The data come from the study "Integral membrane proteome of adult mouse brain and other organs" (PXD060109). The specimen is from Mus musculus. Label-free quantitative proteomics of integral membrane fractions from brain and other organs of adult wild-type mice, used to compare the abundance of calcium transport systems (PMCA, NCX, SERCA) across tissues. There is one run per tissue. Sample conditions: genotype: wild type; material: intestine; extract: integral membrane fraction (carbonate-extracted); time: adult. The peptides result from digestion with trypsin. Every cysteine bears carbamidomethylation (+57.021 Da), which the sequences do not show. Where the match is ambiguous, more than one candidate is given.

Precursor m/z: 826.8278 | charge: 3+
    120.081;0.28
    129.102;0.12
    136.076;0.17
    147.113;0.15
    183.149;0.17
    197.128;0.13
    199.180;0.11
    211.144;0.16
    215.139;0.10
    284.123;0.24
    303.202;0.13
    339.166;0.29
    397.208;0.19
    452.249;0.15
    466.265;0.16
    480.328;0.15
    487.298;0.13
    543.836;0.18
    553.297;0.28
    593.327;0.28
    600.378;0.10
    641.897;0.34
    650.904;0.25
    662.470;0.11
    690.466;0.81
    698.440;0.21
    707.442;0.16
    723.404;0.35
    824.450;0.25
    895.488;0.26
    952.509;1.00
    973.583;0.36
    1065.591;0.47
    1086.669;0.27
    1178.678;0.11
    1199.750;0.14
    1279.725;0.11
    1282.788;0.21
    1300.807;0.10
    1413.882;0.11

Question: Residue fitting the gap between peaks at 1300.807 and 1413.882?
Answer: gap=113.075; residue=leucine or isoleucine (L/I); residue mass=113.084

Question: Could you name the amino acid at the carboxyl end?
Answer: K, that is, lysine.

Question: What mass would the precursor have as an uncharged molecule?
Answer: 2477.462 Da, i.e. (m/z − 1.00728) × 3.

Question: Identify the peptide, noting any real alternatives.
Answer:
* RLPLPIPGELLTLIGATGISYGVK [99%]

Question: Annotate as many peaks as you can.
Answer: 129.10 y1-18 | 136.08 immonium Y | 147.11 y1 | 183.15 LP-28 internal | 197.13 LT-18 internal | 211.14 LP internal | 215.14 LT internal | 284.12 PGE internal | 303.20 y3 | 397.21 IPGE internal | 466.27 y4 | 480.33 b4 | 487.30 b9^2 | 543.84 b10^2 | 553.30 y5 | 600.38 b11^2 | 641.90 b12-18^2 | 650.90 b12^2 | 662.47 a6 | 690.47 b6 | 698.44 b13-18^2 | 707.44 b13^2 | 723.40 y7 | 824.45 y8 | 895.49 y9 | 952.51 y10 | 973.58 b9 | 1065.59 y11 | 1086.67 b10 | 1178.68 y12 | 1199.75 b11 | 1279.73 y13 | 1282.79 b12-18 | 1300.81 b12 | 1413.88 b13

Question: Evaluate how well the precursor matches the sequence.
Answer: From the calculated m/z, 826.8280, an error of -0.2 ppm follows.

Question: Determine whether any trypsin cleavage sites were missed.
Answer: 1, on the C-terminal side of R1.